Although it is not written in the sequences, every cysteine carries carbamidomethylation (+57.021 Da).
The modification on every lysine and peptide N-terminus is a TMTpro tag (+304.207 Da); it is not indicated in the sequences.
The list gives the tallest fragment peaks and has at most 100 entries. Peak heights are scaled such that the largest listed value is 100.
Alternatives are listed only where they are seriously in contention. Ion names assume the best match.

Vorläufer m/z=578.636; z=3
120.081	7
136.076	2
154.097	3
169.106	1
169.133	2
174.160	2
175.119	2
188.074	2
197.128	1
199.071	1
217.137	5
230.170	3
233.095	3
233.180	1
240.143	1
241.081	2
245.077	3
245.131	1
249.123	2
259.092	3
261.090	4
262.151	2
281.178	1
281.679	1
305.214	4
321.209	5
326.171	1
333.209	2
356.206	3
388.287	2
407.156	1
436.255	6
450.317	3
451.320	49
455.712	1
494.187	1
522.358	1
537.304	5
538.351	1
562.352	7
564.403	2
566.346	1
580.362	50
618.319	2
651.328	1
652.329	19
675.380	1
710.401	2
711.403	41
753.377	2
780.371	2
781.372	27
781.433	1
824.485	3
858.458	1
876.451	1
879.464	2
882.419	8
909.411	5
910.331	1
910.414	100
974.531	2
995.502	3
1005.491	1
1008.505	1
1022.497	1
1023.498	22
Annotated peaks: y1 = 451.320, y2 = 580.362, y3 = 711.403, y3++ = 356.206, y4 = 824.485, b1 = 436.255, b2 = 537.304, b3 = 652.329, b4 = 781.372, b5 = 910.414, b6 = 1023.498, y2-H2O = 562.352, y2-H2O++ = 281.679, b6-H2O = 1005.491, a4 = 753.377, a5 = 882.419, a6 = 995.502, internal IM-CO = 217.137, internal ME-CO = 233.095, internal EE-H2O = 241.081, internal DE = 245.077, internal IM = 245.131, internal EE = 259.092, internal ME = 261.090, tag ion = 305.214
Best candidate: MTDEEIMEK (confidence 99%)
PTMs: only the fixed ones | Calculated mass: 1732.8873 Da | Explained intensity: 82% | Species: Mus musculus | Observed mass: 1732.886 Da

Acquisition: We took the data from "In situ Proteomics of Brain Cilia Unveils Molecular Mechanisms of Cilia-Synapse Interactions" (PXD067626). Sampled organism(s): Mus musculus. Digestion was done with trypsin. Method used for fragmentation: HCD.